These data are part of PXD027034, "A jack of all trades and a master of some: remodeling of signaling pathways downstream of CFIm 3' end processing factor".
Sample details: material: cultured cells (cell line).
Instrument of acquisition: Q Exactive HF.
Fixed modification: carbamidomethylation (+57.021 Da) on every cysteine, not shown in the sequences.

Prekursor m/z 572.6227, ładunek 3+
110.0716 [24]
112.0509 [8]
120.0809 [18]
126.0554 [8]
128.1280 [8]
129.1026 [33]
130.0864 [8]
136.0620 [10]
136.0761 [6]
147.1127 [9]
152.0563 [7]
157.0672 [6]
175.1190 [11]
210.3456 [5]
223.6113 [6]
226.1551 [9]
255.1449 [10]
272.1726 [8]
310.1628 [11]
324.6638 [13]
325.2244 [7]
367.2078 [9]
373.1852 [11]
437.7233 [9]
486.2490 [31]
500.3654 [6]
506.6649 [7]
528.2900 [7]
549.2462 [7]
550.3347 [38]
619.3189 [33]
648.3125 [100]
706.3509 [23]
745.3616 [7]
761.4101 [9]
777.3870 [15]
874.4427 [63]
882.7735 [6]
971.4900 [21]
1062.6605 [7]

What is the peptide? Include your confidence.
KPS[Phospho]VGVPPPASPSYPR (99%)

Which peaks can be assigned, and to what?
y1 175.1190; y2 272.1726; y5 619.3189; y5^2 310.1628; y6 706.3509; y7 777.3870; y8 874.4427; y8^2 437.7233; y9 971.4900; y9^2 486.2490; b2 226.1551; b5 549.2462; b6 648.3125; b6^2 324.6638; b7 745.3616; b7^2 373.1852; y2-17 255.1449; b6-98 550.3347; imm(Y) 136.0761

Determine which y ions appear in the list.
y1, y2, y5, y6, y7, y8 and y9.